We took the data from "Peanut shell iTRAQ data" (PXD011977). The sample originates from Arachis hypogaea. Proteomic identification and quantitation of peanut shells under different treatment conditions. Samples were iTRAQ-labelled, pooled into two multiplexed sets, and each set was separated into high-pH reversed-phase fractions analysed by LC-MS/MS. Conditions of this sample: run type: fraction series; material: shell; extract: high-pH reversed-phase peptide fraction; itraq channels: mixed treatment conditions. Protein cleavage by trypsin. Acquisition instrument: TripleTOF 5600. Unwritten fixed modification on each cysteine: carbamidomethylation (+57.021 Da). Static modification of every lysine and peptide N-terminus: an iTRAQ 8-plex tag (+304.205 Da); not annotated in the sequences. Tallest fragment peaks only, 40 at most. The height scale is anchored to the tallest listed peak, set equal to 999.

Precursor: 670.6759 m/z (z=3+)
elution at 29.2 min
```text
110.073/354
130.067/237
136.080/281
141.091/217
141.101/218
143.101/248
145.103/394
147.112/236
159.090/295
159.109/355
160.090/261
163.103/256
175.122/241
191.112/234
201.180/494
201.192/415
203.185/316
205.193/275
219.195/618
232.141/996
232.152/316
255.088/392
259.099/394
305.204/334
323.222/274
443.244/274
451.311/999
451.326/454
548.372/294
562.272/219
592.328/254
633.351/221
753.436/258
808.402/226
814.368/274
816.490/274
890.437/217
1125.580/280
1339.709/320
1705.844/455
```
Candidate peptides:
* TSIFQEDWVRPDGR - tentative, 45%
* TSLFQEDWVRPDGR - tentative, 45%
Leucine and isoleucine cannot be told apart here.
Precursor neutral mass: 2009.006 Da
Peak assignments, taking the likeliest candidate: 175.122 (y1), 232.141 (y2), 443.244 (y7^2), 753.436 (b4), 1125.580 (b7), 159.090 (immonium W)